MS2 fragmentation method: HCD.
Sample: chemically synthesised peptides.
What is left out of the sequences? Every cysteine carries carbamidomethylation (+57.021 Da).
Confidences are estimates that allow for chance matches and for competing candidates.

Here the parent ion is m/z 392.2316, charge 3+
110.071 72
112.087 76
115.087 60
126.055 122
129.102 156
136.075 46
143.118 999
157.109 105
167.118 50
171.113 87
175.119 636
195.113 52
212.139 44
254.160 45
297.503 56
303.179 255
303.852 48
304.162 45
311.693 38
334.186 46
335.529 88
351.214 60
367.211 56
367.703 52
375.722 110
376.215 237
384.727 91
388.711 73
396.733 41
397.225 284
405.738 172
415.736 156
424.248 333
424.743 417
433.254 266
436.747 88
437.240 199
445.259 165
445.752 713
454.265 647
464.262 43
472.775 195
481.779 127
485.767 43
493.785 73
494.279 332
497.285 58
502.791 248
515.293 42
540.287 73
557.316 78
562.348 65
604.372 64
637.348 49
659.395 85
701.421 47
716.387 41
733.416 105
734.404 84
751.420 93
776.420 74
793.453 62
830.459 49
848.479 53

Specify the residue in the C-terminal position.
Residue: arginine (R).

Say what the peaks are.
143.12 (a2) | 445.75 (y7-NH3 2+) | 454.27 (y7 2+) | 175.12 (y1) | 494.28 (y8-NH3 2+) | 397.23 (y6-NH3 2+) | 303.18 (y7 3+) | 502.79 (y8 2+) | 405.74 (y6 2+) | 445.26 (y7-H2O 2+) | 157.11 (y1-H2O) | 335.53 (y8 3+) | 171.11 (b2) | 557.32 (y4) | 112.09 (immonium R-NH3) | 540.29 (y4-NH3) | 493.79 (y8-H2O 2+) | 604.37 (internal PPRPR) | 351.21 (internal PPR) | 195.11 (internal PP) | 167.12 (internal PP-CO) | 701.42 (internal PPPRPR) | 304.16 (y2) | 254.16 (internal PR) | 396.73 (y6-H2O 2+)

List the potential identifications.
{"GLPPPRPRER": "99%"}